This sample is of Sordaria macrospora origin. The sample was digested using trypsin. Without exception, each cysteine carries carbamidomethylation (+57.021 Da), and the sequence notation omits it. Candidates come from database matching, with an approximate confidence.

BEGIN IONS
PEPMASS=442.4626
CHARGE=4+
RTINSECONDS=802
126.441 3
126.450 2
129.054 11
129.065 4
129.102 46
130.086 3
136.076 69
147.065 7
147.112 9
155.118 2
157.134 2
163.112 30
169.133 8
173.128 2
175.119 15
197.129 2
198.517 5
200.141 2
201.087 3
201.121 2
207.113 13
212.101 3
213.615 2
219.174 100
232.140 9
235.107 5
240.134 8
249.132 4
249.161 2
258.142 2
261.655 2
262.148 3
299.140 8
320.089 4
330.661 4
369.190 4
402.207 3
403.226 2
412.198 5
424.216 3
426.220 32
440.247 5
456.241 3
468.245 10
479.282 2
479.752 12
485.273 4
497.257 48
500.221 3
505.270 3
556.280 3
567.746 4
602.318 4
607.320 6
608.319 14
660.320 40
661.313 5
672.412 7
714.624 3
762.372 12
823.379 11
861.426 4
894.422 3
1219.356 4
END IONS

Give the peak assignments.
129.065 -> internal AG | 136.076 -> Y immonium | 175.119 -> y1 | 201.087 -> internal EA | 207.113 -> internal AY-CO | 213.615 -> y4++ | 232.140 -> y2 | 235.107 -> internal AY | 240.134 -> b2-NH3 | 249.132 -> y5++ | 330.661 -> y6++ | 412.198 -> y7++ | 426.220 -> y4 | 468.245 -> b4-NH3 | 485.273 -> b4 | 497.257 -> y5 | 567.746 -> y10-NH3++ | 660.320 -> y6 | 823.379 -> y7 | 894.422 -> y8

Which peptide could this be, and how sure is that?
- QKEVMQEAYYAGHGR: 0.99